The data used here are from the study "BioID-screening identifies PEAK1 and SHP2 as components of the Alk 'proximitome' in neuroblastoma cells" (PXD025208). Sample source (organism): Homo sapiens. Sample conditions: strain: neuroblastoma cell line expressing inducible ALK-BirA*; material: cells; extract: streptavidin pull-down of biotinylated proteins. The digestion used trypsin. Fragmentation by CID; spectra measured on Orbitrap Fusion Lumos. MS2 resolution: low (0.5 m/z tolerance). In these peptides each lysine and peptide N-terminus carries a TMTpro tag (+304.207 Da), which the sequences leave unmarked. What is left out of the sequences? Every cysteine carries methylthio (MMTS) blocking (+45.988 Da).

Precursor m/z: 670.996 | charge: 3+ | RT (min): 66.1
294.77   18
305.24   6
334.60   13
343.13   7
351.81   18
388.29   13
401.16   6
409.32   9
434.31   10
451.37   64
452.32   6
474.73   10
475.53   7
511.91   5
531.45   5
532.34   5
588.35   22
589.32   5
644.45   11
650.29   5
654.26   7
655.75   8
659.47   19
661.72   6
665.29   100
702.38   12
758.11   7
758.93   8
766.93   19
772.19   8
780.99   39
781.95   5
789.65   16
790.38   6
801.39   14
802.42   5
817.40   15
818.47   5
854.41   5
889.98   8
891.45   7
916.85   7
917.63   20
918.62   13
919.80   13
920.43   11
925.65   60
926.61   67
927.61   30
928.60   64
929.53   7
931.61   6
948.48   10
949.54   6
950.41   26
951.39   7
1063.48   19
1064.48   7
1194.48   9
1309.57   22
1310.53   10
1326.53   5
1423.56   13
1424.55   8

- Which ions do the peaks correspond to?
  y1 +K 451.37
y2 +H 588.35
y2++ 294.77
y3 +N 702.38
y3++ 351.81
y4 +D 817.40
y4++ 409.32
y5 +M 948.48
y5++ 474.73
y6++ +I 531.45
y10++ 789.65
b3 +EYG 654.26
b4 +F 801.39
b5 +C 950.41
b6 +I 1063.48
b7 +M 1194.48
b8 +D 1309.57
b9 +N 1423.56
b10++ +H 780.99
b1 or y1-NH3 434.31
precursor-H2O+++ 665.29
y1 iso1 452.32
y2 iso1 589.32
b4 iso1 802.42
y4 iso1 818.47
y5 iso1 949.54
b5 iso1 951.39
b6 iso1 1064.48
b8 iso1 1310.53
b9 iso1 1424.55

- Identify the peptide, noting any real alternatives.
  EYGFCIMDNHK, probability 0.99

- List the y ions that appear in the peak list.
  y1, y2, y3, y4, y5, y6 and y10.

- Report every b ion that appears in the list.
  b3, b4, b5, b6, b7, b8, b9 and b10.